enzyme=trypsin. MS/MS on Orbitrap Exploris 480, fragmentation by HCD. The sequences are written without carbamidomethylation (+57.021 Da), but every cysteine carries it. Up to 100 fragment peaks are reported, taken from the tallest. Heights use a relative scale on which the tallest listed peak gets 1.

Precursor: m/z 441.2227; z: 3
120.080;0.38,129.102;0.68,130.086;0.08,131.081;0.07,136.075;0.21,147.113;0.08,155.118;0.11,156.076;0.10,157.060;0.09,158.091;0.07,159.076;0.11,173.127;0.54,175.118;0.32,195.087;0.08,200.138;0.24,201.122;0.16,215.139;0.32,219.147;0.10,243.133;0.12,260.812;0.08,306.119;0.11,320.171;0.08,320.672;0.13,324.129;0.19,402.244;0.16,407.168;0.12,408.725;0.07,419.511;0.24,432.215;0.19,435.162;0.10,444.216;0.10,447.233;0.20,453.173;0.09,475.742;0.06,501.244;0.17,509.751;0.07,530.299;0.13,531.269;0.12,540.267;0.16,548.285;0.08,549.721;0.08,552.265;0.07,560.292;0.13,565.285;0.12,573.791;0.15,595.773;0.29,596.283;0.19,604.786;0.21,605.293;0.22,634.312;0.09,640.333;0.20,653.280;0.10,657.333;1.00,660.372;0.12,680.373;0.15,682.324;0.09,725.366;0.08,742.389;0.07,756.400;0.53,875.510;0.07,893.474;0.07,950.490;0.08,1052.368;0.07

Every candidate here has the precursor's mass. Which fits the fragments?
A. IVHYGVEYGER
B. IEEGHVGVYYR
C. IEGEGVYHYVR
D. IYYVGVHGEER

B
For the b and y ions, the match counts are 4 for A, 9 for B, 6 for C and 3 for D.

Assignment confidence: near certain
Interpreted peaks: 136.075 is imm. Y | 158.091 is y1-NH3 | 175.118 is y1 | 215.139 is a2 | 243.133 is b2 | 306.119 is internal-EGH-H2O | 320.171 is y2-H2O | 324.129 is internal-EGH | 447.233 is y7^2 | 453.173 is internal-EEGH | 475.742 is y8^2 | 501.244 is y3 | 540.267 is y9^2 | 604.786 is y10^2 | 605.293 is y10^2 M+1 | 657.333 is y5 | 756.400 is y6